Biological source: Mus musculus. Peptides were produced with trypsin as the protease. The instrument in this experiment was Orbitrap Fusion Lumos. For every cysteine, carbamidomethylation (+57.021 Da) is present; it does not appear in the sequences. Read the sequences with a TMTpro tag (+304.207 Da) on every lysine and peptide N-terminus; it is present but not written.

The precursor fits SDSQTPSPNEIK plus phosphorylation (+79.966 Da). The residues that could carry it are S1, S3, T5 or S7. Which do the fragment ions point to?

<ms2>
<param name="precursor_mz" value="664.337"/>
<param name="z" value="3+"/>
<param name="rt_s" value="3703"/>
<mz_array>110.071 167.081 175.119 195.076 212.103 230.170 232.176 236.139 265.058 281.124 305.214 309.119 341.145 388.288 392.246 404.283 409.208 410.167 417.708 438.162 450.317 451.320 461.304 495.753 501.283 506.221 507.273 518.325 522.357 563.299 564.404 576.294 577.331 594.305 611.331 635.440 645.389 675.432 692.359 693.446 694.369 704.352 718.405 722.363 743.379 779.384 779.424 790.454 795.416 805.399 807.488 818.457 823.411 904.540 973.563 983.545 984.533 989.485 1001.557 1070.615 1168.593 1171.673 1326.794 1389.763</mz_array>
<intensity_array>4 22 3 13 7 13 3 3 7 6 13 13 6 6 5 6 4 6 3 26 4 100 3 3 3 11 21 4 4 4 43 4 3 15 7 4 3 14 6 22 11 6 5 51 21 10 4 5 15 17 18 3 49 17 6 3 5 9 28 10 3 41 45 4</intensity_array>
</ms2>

Modification at S7 explains b(5) at 823.411 and y(7) at 1168.593; modification at T5 does not. Ion(s) b(3) at 594.305, b(4) at 722.363 and b(5) at 823.411: match for S7, no match for S3. A fit to b(2) at 507.273, b(4) at 722.363 and b(5) at 823.411 is obtained with S7 and not with S1. The modification is located at S7, i.e. SDSQTPS[Phospho]PNEIK.

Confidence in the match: 99%
Fragment assignments:
y(1): 451.320
y(2): 564.404
y(3): 693.446
y(4): 807.488
y(5): 904.540
y(7): 1168.593
b(1): 392.246
b(2): 507.273
b(3): 594.305
b(4): 722.363
b(5): 823.411
y(3)-18: 675.432
y(6)-98: 973.563
y(7)-98: 1070.615
y(8)-98: 1171.673
b(3)-18: 576.294
b(4)-18: 704.352
b(5)-18: 805.399
b(7)-98: 989.485
a(4): 694.369
a(5): 795.416
internal PN: 212.103
internal PS[Phospho]: 265.058
internal PNE: 341.145
tag ion: 305.214